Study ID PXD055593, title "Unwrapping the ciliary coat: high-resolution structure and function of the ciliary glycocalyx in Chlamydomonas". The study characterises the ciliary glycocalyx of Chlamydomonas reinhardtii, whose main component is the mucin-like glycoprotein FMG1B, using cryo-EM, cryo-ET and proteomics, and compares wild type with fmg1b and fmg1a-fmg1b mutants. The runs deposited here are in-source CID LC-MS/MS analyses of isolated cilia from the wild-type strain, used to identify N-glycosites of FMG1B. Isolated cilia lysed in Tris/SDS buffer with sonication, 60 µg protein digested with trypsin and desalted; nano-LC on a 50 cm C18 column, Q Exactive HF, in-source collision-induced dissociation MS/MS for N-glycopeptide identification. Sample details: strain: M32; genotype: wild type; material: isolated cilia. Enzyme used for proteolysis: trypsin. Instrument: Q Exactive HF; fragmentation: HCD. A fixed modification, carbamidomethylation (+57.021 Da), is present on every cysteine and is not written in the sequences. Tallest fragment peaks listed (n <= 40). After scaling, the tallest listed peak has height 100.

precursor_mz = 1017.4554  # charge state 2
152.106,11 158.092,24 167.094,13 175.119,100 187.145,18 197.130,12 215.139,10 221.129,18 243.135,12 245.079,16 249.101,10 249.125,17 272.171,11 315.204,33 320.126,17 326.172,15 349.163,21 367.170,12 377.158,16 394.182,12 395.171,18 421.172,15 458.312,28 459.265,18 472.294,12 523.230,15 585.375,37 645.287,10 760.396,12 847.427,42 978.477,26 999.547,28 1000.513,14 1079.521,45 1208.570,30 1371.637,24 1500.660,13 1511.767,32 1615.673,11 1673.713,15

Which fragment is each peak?
175.119 -> y1 +R; 459.265 -> y4 +VNA; 760.396 -> y7 +TAE; 847.427 -> y8 +S; 978.477 -> y9 +M; 1079.521 -> y10 +T; 1208.570 -> y11 +E; 1371.637 -> y12 +Y; 1500.660 -> y13 +E; 1615.673 -> y14 +D; 215.139 -> b2 +LT; 158.092 -> y1-NH3; 197.130 -> b2-H2O; 645.287 -> b6-H2O; 187.145 -> a2; 221.129 -> int TF-CO; 245.079 -> int DE; 249.125 -> int TF; 320.126 -> int FGD; 421.172 -> int TFGD

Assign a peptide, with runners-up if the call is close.
LTFGDEYETMSTAEVNAR, 0.99

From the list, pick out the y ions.
y1, y4, y7, y8, y9, y10, y11, y12, y13 and y14.

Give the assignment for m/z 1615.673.
The peak at m/z 1615.673 is the ion y14, which here means the last 14 residues (DEYETMSTAEVNAR), charge 1+.

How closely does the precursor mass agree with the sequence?
-4.2 ppm, based on a calculated m/z of 1017.4597.